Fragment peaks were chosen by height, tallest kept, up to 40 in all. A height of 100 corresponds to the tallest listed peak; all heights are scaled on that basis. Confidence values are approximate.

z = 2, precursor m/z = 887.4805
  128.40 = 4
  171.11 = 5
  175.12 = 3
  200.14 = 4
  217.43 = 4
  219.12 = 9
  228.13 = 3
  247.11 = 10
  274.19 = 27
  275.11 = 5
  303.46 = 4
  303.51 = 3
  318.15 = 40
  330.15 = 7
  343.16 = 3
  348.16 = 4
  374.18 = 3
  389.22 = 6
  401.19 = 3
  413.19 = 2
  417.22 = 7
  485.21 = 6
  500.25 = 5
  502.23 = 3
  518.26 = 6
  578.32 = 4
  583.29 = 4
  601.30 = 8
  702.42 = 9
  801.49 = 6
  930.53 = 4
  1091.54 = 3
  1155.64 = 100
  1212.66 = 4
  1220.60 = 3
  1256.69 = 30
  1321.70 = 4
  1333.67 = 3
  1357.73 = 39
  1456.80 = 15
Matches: {"AVM[Oxidation]VTTPQEVSLLDVR": "highly likely"}
Mods: oxidation on M3
Cleavages seen: 10 of 15
Taxon: Drosophila melanogaster
Precursor neutral mass: 1772.946 Da
Peak labels: b2 171.11; y1 175.12; internal VM[Oxidation]-CO 219.12; internal VM[Oxidation] 247.11; y2 274.19; b3 318.15; internal M[Oxidation]VT-H2O 330.15; internal M[Oxidation]VT 348.16; y3 389.22; b4 417.22; b5-H2O 500.25; b5 518.26; y10(2+) 578.32; b6-H2O 601.30; y6 702.42; y8 930.53; y10 1155.64; y11 1256.69; y12 1357.73; y13 1456.80

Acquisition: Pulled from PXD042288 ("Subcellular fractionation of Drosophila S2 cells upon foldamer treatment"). The sample under study is from Drosophila melanogaster. Experimental condition: material: cultured cells; medium: Schneider's Drosophila medium; time: 48 h. Proteins were proteolysed with trypsin. Run on Q Exactive HF, fragmented with HCD.